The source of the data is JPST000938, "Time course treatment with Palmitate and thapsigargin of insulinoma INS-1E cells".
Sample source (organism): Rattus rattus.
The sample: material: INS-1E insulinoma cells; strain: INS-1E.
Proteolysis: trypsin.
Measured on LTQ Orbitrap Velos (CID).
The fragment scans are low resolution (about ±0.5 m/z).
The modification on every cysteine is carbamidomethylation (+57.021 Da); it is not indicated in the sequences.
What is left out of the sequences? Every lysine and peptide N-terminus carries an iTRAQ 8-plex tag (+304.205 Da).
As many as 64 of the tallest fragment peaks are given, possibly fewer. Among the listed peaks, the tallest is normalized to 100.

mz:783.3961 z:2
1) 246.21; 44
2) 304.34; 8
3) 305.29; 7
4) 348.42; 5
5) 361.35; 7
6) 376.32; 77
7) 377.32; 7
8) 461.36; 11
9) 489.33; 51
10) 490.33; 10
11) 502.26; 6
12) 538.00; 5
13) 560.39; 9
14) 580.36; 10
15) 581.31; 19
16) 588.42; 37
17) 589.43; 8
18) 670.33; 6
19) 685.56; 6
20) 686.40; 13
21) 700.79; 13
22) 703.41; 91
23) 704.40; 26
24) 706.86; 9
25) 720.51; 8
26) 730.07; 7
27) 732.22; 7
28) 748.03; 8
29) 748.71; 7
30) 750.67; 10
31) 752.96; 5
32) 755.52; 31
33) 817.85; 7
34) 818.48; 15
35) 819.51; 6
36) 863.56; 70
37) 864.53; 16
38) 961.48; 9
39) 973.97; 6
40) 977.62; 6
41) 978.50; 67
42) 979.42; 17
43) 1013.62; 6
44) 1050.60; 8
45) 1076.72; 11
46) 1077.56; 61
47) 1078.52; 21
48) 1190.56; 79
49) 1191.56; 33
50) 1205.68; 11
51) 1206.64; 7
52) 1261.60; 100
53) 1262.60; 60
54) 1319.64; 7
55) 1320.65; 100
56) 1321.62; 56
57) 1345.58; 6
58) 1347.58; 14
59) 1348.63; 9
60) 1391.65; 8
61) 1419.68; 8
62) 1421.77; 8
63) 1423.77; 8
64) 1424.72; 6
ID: ALVCDNVEDAR
Posterior probability: 0.99
Modifications: only the fixed ones; Chemical formula: C57[13C]7H108N19[15N]O23S; Calculated mass: 1564.7822 Da; Precursor mass error: -2.9 ppm; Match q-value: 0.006; Residues the ladder does not order: none
What each peak is: 246.21 (y2) | 361.35 (y3) | 490.33 (y4) | 703.41 (y6) | 818.48 (y7) | 978.50 (y8) | 1077.56 (y9) | 1190.56 (y10) | 376.32 (b1) | 489.33 (b2) | 588.42 (b3) | 863.56 (b5) | 977.62 (b6) | 1076.72 (b7) | 1205.68 (b8) | 1320.65 (b9) | 1391.65 (b10) | 686.40 (y6-NH3) | 961.48 (y8-NH3) | 348.42 (a1) | 461.36 (a2) | 560.39 (a3) | 720.51 (a4) | 377.32 (b1 isotope) | 704.40 (y6 isotope) | 819.51 (y7 isotope) | 864.53 (b5 isotope) | 979.42 (y8 isotope) | 1078.52 (y9 isotope) | 1191.56 (y10 isotope) | 1206.64 (b8 isotope) | 1321.62 (b9 isotope)